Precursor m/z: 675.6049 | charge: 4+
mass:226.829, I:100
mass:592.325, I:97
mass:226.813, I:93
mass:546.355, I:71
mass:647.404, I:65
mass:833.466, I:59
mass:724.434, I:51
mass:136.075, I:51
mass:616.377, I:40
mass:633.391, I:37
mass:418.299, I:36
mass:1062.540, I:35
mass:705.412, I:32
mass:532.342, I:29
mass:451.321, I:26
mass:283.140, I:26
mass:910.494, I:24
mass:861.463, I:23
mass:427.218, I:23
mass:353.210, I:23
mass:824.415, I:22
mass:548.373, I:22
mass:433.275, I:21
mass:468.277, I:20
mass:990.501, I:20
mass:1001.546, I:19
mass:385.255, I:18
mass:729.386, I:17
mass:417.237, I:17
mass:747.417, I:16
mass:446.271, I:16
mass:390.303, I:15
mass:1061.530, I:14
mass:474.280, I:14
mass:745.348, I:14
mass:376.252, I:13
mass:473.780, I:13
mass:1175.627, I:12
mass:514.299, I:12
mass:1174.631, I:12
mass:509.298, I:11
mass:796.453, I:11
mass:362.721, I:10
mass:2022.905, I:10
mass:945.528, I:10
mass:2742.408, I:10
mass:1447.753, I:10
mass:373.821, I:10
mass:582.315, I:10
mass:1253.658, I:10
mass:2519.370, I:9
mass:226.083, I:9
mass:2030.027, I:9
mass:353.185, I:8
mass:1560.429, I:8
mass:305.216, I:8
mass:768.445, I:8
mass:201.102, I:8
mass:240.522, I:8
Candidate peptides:
#1 (tmtpro)-GAVTYNLTEPGQYGGYPLEPLR, strong
PTMs: a TMTpro tag on the N-terminus
Elemental formula: C117[13C]7H188N28[15N]2O37
Monoisotopic mass: 2698.3927 Da
Backbone bonds with an ion: 10 of 21
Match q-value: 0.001
Protein: UDP-3-O-acylglucosamine N-acyltransferase (lpxD, Q6MPA8)
Residues whose order the peaks leave open: G1-A2, L7-E9, P10-Y13, G14-Y16, P17-L18, P20-R22
What each peak is:
- 385.255: y3
- 514.299: y4
- 724.434: y6
- 362.721: y6 2+
- 1001.546: y9
- 433.275: b2
- 532.342: b3
- 633.391: b4
- 796.453: b5
- 910.494: b6
- 1253.658: b9
- 283.140: internal-PGQ
- 136.075: Imm-Y
- 305.216: tag ion

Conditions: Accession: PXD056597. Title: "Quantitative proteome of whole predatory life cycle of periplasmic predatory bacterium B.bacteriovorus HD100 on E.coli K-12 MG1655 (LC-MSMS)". Organism of origin: Bdellovibrio bacteriovorus HD100. Experimental condition: strain: HD100 and K-12 MG1655; material: cell pellet; genotype: wild type; medium: Ca/HEPES buffer. Protease for the digest: trypsin. Source instrument: Orbitrap Fusion Lumos.